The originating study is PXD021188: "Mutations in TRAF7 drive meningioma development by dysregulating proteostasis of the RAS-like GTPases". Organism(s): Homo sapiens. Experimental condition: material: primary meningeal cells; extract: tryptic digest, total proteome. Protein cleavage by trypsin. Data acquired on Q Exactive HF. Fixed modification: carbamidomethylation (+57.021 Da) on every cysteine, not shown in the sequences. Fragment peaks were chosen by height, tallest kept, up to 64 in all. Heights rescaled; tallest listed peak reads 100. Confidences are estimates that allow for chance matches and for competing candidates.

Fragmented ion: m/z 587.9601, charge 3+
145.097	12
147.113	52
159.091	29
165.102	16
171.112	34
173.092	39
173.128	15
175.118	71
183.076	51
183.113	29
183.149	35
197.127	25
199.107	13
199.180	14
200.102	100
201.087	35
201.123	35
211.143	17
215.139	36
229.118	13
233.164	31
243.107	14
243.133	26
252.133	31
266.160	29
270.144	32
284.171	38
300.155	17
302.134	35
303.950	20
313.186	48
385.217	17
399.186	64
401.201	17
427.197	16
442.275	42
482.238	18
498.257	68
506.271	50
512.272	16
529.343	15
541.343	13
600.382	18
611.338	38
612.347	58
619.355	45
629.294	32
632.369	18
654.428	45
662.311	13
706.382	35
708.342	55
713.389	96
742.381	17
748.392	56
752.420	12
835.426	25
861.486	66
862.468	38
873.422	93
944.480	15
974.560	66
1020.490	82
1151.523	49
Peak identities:
147.113,y1
284.171,y2
385.217,y3
612.347,y5
713.389,y6
873.422,y7
1020.490,y8
1151.523,y9
211.143,b2
512.272,b5
611.338,b6
742.381,b7
266.160,y2-H2O
482.238,y4-NH3
183.149,a2
252.133,internal-PTA-H2O
270.144,internal-PTA
300.155,internal-AEV
302.134,internal-TAE
399.186,internal-PTAE
401.201,internal-TAEV
498.257,internal-PTAEV
629.294,internal-PTAEVM
Match: LPTAEVMFCTLNTHK (almost certain)
Modified residues: only the fixed ones; Backbone bonds with an ion: 10 of 14; Neutral mass: 1760.858 Da; Residues whose order the peaks leave open: L1-P2, T3-E5, L11-N12